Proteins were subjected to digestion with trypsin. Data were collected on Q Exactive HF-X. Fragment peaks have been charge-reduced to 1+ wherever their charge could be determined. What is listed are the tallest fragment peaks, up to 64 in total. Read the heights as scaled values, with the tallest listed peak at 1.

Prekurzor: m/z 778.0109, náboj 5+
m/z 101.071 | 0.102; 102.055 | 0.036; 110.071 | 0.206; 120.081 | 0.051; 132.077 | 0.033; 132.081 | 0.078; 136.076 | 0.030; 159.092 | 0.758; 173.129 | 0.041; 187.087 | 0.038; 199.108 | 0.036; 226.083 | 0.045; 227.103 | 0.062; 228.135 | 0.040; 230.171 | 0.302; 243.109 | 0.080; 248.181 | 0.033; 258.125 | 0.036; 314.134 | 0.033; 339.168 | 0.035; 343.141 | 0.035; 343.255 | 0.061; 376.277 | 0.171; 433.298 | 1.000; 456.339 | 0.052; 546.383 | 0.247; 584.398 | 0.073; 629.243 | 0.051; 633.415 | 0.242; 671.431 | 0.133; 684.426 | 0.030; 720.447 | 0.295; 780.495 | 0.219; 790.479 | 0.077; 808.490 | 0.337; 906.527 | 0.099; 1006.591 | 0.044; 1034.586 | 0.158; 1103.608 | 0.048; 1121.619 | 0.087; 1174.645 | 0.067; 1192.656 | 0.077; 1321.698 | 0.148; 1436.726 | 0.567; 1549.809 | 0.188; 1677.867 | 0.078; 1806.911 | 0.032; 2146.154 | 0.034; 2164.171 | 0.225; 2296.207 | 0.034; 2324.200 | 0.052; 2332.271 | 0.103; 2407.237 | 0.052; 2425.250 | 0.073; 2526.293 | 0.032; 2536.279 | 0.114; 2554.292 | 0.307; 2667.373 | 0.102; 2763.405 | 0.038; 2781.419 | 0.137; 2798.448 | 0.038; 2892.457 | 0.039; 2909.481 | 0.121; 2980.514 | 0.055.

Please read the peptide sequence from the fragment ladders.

The neutral mass of the precursor (m/z 778.0109, 5+) is 3885.018 Da.

The y series goes from the C-terminus, and its starting value is water plus a proton (19.018):
y1 376.277: +357.259 = K(+229.16)
y2 433.298: +57.021 = G
y3 546.383: +113.085 = L/I
y4 633.415: +87.032 = S
y5 720.447: +87.032 = S
y6 906.527: +186.080 = W
Subtract the last y ion from the whole peptide (MH+): 2979.50 = residues not identified by this step

b series read N-terminus first; origin at a proton (1.007):
b1 343.255: +342.248 = L/I with the terminal +229.16
b2 456.339: +113.084 = L/I
b3 584.398: +128.059 = Q
b4 671.431: +87.033 = S
b5 808.490: +137.059 = H
b7 1034.586: +226.096 = a gap, perhaps E + P
b8 1121.619: +87.033 = S
b9 1192.656: +71.037 = A
b10 1321.698: +129.042 = E
b11 1436.726: +115.028 = D
b12 1549.809: +113.083 = L/I
b13 1677.867: +128.058 = Q
b14 1806.911: +129.044 = E
b15 2164.171: +357.260 = K(+229.16)
b16 2324.200: +160.029 = C(+57.02)
b17 2425.250: +101.050 = T
b18 2554.292: +129.042 = E
b19 2667.373: +113.081 = L/I
b20 2781.419: +114.046 = N
b21 2909.481: +128.062 = Q
b22 2980.514: +71.033 = A

Partial sequence: (tmt)-LLQSH[gap 226.096]SAEDLQEK(tmt)C(cam)TELNQAWSSLGK(tmt). Each L may be isoleucine.

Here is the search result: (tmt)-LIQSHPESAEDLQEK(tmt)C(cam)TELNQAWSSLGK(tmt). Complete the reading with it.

PE weighs 226.095, for the gap of 226.096.
Total: 3885.019 Da calculated, 3885.018 Da from the precursor.

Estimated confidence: very high
Fragment ions:
* 376.28 = y1
* 433.30 = y2
* 546.38 = y3
* 633.42 = y4
* 720.45 = y5
* 906.53 = y6
* 343.26 = b1
* 456.34 = b2
* 584.40 = b3
* 671.43 = b4
* 808.49 = b5
* 1034.59 = b7
* 1121.62 = b8
* 1192.66 = b9
* 1321.70 = b10
* 1436.73 = b11
* 1549.81 = b12
* 1677.87 = b13
* 1806.91 = b14
* 2164.17 = b15
* 2324.20 = b16
* 2425.25 = b17
* 2554.29 = b18
* 2667.37 = b19
* 2781.42 = b20
* 2909.48 = b21
* 2980.51 = b22
* 790.48 = b5-18
* 1103.61 = b8-18
* 1174.65 = b9-18
* 2146.15 = b15-18
* 2407.24 = b17-18
* 2536.28 = b18-18
* 2763.41 = b20-18
* 2892.46 = b21-17
* 780.50 = a5
* 1006.59 = a7
* 2296.21 = a16
* 2526.29 = a18
* 199.11 = PE-28 internal
* 227.10 = PE internal
* 228.14 = LN internal
* 243.11 = NQ internal
* 258.13 = AW internal
* 314.13 = PES internal
* 629.24 = PESAED internal
* 101.07 = Q immonium
* 102.06 = E immonium
* 110.07 = H immonium
* 159.09 = W immonium
* 230.17 = whole tag